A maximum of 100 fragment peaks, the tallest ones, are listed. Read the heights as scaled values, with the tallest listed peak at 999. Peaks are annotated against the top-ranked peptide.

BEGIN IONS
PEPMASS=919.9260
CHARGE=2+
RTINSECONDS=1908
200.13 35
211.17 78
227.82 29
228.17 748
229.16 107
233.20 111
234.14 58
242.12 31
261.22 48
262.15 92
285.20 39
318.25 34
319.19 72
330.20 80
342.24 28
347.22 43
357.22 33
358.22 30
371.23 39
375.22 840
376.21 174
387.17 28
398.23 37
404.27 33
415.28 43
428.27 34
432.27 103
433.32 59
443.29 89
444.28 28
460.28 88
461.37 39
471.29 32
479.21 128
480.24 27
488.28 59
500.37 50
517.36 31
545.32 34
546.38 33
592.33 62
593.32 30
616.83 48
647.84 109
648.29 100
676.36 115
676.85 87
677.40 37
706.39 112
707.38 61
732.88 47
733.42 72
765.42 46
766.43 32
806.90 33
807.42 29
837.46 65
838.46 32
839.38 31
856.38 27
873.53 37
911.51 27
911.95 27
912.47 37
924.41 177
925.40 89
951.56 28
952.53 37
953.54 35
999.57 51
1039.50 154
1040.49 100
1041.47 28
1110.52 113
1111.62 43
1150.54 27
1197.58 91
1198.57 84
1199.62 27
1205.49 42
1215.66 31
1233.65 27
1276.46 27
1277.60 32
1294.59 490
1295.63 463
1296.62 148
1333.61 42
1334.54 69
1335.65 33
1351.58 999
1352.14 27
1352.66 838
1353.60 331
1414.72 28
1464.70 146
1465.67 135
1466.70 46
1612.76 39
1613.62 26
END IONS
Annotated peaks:
- a2, 200.13
- b2-NH3, 211.17
- b2, 228.17
- y2, 262.15
- y3, 319.19
- a3, 347.22
- b3-H2O, 357.22
- b3, 375.22
- b3 iso1, 376.21
- a4, 460.28
- b4-NH3, 471.29
- y4, 479.21
- y4 iso1, 480.24
- b4, 488.28
- a5, 517.36
- b5, 545.32
- y5, 592.33
- y5 iso1, 593.32
- y12++, 647.84
- y13++, 676.36
- y6, 706.39
- y6 iso1, 707.38
- y14++, 732.88
- y7, 837.46
- y7 iso1, 838.46
- y8, 924.41
- y8 iso1, 925.40
- y9, 1039.50
- y9 iso1, 1040.49
- y10, 1110.52
- y10 iso1, 1111.62
- y11, 1197.58
- y11 iso1, 1198.57
- y12-NH3, 1277.60
- y12, 1294.59
- y12 iso1, 1295.63
- y13-H2O, 1333.61
- y13-NH3, 1334.54
- y13-NH3 iso1, 1335.65
- y13, 1351.58
- y14, 1464.70
- y14 iso1, 1465.67
Potential peptides:
1. INFIGPSADSMNLC[+57.0215]GDK | 99%
Precursor error: +1.9 ppm
Share of listed intensity explained: 63%
Protein match: Carbamoyl-phosphate synthase L chain ATP-binding (Nmar_0273, A9A341)
Position in protein: 100-116
Organism: Nitrosopumilus maritimus
Observed mass: 1837.837 Da

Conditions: Sample source (organism): Nitrosopumilus maritimus SCM1. The study asks how growth temperature and iron availability interact to shape iron requirements and iron use efficiency in the marine ammonia-oxidizing archaeon Nitrosopumilus maritimus SCM1. Cultures were grown at 23, 27 and 32 °C under low-iron (250 nM) and high-iron (1.25 µM) conditions, and whole-cell proteomes were compared. The sample: strain: SCM1; material: whole cells; medium: trace metal clean medium with 1 mM ammonia. The proteins underwent trypsin digestion. MS used: Orbitrap Fusion. Expect fragment mass errors of up to 0.5 m/z.